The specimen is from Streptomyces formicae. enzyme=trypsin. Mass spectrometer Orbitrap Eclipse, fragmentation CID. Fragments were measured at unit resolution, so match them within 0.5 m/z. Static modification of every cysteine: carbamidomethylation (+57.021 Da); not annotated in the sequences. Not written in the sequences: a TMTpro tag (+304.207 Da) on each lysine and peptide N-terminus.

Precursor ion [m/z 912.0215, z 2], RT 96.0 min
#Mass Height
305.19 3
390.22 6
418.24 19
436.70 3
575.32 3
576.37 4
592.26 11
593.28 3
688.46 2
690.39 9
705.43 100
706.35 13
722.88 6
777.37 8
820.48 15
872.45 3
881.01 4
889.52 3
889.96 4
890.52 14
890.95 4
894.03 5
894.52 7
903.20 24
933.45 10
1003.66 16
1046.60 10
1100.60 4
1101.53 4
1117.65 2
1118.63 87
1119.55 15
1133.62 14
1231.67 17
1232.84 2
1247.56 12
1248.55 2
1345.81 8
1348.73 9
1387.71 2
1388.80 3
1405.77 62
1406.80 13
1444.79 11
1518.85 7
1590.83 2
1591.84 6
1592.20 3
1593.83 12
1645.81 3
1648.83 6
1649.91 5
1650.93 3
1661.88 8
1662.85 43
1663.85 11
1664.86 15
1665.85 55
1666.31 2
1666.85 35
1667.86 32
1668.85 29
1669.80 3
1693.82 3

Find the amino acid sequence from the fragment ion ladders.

With a charge of 2+, the precursor at m/z 912.0215 amounts to 1822.028 Da as a neutral molecule.

Stepping through the y ions from the C-terminus, beginning from water plus a proton (19.018):
y? 592.26: +573.24 = residues not identified by this step
y? 705.43: +113.17 = L/I
y? 820.48: +115.05 = D
y? 933.45: +112.97 = L/I
y? 1046.60: +113.15 = L/I
y? 1133.62: +87.02 = S
y? 1247.56: +113.94 = N
y? 1348.73: +101.17 = T
y? 1405.77: +57.04 = G
The gap from the last y ion to the whole peptide (MH+) is 417.27, which corresponds to L/I with the terminal +304.21

The b ladder begins at 1.007 (a proton) and is read from the N-terminus:
b1 418.24: +417.23 = L/I with the terminal +304.21
b3 576.37: +158.13 = a gap consistent with A + S, or G + T
b4 690.39: +114.02 = N
b5 777.37: +86.98 = S
b6 890.52: +113.15 = L/I
b7 1003.66: +113.14 = L/I
b8 1118.63: +114.97 = D
b9 1231.67: +113.04 = L/I
b10 1345.81: +114.14 = N
b11 1444.79: +98.98 = V
b12 1591.84: +147.05 = F
b13 1648.83: +56.99 = G
Difference between MH+ less water and the last b ion: 156.20 = R

The matched sequence, LGTNSLLDINVFGR, has a theoretical mass of 1822.027 Da. The masses do not tell L from I, so that choice is not read from the ladders.

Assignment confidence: 99%
Identified fragments: a1 at 390.22, b1 at 418.24, y5-NH3 at 575.32, b3 at 576.37, y5 at 592.26, y5 isotope at 593.28, y6-NH3 at 688.46, b4 at 690.39, y6 at 705.43, y6 isotope at 706.35, b5 at 777.37, y7 at 820.48, b6-H2O at 872.45, b6 at 890.52, precursor-H2O(2+) at 903.20, y8 at 933.45, b7 at 1003.66, y9 at 1046.60, b8-H2O at 1100.60, b8-NH3 at 1101.53, b8 at 1118.63, b8 isotope at 1119.55, y10 at 1133.62, b9 at 1231.67, b9 isotope at 1232.84, y11 at 1247.56, y11 isotope at 1248.55, b10 at 1345.81, y12 at 1348.73, y13-H2O at 1387.71, y13-NH3 at 1388.80, y13 at 1405.77, y13 isotope at 1406.80, b11 at 1444.79, b12 at 1591.84, b13 at 1648.83, b13 isotope at 1649.91